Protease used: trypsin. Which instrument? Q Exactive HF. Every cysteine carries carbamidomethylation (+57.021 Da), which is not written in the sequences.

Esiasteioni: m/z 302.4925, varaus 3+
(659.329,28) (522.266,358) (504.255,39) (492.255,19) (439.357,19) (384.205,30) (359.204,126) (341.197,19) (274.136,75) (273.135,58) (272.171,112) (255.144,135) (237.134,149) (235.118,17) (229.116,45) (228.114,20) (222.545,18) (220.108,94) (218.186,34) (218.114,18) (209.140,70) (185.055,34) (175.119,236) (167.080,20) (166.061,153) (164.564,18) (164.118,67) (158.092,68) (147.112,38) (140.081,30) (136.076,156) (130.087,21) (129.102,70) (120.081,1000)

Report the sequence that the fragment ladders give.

A neutral mass of 904.456 Da follows from the precursor at m/z 302.4925 with charge 3+.

The y ladder begins at 19.018 (water plus a proton) and is read from the C-terminus:
y1 175.119: +156.101 = R
y2 272.171: +97.052 = P
y3 359.204: +87.033 = S
y4 522.266: +163.062 = Y
y5 659.329: +137.063 = H
End of the y ladder to MH+: 246.13 = a gap that fits F + V (order open)

What the steps support is [246.13]HYSPR; they leave the rest open.

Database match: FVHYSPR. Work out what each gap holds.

246.13 = FV (calculated 246.137)
Whole peptide: calculated 904.456 Da, measured 904.456.

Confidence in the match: confident, 99%
Fragment assignments: 175.119 [y1], 272.171 [y2], 359.204 [y3], 522.266 [y4], 659.329 [y5], 384.205 [b3], 274.136 [b4 2+], 158.092 [y1-NH3], 255.144 [y2-NH3], 341.197 [y3-H2O], 504.255 [y4-H2O], 209.140 [internal VH-CO], 237.134 [internal VH], 120.081 [imm(F)], 136.076 [imm(Y)]